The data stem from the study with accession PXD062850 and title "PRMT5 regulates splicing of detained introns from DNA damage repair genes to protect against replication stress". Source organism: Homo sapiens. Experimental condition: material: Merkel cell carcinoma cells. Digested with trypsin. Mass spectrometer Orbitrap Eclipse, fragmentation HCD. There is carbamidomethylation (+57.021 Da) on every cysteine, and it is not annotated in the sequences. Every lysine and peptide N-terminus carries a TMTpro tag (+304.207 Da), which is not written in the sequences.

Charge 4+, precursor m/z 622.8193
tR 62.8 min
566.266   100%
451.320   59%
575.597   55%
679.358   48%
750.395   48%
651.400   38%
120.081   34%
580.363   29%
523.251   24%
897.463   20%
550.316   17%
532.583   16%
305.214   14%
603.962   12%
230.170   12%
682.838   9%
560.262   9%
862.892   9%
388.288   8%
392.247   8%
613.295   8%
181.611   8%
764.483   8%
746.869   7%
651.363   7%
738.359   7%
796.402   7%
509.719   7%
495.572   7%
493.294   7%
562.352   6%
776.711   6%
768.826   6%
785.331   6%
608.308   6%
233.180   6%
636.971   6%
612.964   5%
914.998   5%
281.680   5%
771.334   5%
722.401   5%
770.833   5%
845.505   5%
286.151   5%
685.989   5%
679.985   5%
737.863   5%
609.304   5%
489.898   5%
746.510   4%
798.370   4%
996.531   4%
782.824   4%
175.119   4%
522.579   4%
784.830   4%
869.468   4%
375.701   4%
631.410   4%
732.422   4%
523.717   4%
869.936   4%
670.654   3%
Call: STGEAFVQFASQEIAEK plus a calcium ion in place of two protons (+37.947 Da), site not determined, 0.90
Annotated peaks: 451.320 y1, 580.363 y2, 651.400 y3, 764.483 y4, 609.304 y8++, 682.838 y9++, 746.869 y10++, 796.402 y11++, 869.936 y12++, 392.247 b1, 493.294 b2, 550.316 b3, 679.358 b4, 750.395 b5, 897.463 b6, 996.531 b7, 562.352 y2-H2O, 281.680 y2-H2O++, 737.863 y10-H2O++, 738.359 y10-NH3++, 651.363 a4, 722.401 a5, 869.468 a6, 120.081 imm(F), 305.214 tag ion